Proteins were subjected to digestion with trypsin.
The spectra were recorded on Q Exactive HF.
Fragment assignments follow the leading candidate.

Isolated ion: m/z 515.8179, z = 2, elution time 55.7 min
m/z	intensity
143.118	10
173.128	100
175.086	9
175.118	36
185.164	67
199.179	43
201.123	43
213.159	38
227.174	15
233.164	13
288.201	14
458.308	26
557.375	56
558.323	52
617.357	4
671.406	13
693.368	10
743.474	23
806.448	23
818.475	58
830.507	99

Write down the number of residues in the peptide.
10 residues in total.

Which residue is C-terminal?
R = arginine.

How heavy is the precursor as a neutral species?
1029.621 Da [(m/z − 1.00728) × 2].

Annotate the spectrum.
175.12  y1 +R
288.20  y2 +L
458.31  y4 +AV
557.38  y5 +V
743.47  y7 +SV
830.51  y8 +S
201.12  b2 +SL
173.13  a2
185.16  int. VL-CO
213.16  int. VL

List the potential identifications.
SLSSVVAVLR (prob. 0.99)

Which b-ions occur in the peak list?
b2.